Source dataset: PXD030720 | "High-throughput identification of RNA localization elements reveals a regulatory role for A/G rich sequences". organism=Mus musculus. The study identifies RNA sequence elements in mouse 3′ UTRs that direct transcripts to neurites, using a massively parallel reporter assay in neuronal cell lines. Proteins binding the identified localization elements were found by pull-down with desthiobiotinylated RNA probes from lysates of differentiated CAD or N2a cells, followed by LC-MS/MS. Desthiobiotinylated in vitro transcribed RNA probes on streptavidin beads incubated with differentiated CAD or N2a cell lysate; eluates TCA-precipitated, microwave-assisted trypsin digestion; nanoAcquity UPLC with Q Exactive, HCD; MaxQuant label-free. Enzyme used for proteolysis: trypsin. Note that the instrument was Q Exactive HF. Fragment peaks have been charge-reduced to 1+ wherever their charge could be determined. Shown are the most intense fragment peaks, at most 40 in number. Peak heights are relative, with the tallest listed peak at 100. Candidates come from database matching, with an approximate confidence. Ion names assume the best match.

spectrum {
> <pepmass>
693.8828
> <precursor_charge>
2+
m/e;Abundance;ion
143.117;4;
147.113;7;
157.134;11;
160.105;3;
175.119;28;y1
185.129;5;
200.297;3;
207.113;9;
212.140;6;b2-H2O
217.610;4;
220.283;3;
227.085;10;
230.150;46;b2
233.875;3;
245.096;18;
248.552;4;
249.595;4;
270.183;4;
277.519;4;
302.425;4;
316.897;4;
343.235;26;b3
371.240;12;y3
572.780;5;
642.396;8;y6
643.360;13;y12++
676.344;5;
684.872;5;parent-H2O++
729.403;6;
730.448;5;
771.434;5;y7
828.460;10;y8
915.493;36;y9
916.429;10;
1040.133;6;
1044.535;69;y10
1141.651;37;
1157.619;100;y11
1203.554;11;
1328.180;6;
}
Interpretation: TKIESGEGTIPVR
Probability: 0.99
Other contenders: none close
Formula: C59H103N17O21
Theoretical neutral mass: 1385.7514 Da
Backbone bonds with an ion: 9 of 12
Protein match: Double-stranded RNA-specific editase 1 (Adarb1, Q91ZS8)
Protein positions: 492-504
Organism: Mus musculus